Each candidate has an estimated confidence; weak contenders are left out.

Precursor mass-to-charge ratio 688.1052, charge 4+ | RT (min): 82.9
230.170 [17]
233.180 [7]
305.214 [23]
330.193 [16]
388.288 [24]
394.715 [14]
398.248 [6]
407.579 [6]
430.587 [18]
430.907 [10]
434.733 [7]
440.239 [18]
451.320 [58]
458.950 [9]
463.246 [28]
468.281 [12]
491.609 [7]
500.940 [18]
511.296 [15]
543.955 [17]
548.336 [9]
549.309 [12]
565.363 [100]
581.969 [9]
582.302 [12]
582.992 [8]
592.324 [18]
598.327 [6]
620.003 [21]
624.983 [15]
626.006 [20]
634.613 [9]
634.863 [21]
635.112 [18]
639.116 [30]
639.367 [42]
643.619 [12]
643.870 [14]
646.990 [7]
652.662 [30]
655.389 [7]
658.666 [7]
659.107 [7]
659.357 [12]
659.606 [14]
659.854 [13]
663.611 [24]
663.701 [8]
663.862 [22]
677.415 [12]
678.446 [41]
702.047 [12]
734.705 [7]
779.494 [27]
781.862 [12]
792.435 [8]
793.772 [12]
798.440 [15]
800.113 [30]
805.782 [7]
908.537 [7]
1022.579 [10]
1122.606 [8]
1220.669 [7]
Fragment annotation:
ion	m/z
y1	451.320
y2	565.363
y3	678.446
y4	779.494
y5	908.537
y6	1022.579
b5²⁺	659.854
b5³⁺	440.239
y2-NH3	548.336
b3-H3PO4²⁺	330.193
b4-H3PO4²⁺	394.715
precursor-H3PO4⁴⁺	663.611
whole tag	305.214
precursor-H3PO4⁴⁺ isotope	663.862
Peptide matches:
1) [TMTpro]-RES[Phospho]EK[TMTpro]S[Phospho]LENETLNK[TMTpro] (prob. 99%)
Modified residues: a TMTpro tag on the N-terminus, phosphorylation on S3, a TMTpro tag on K5, phosphorylation on S6 and a TMTpro tag on K14; Formula: C92[13C]21H194N24[15N]6O43P2; Calculated mass: 2748.3918 Da; Mass error: -0.0 ppm; Backbone bonds with an ion: 7 of 13; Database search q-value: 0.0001

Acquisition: The sample was sourced from Mus musculus. Peptides were produced with trypsin as the protease. Fragmentation was carried out by HCD, with Orbitrap Fusion Lumos as the instrument.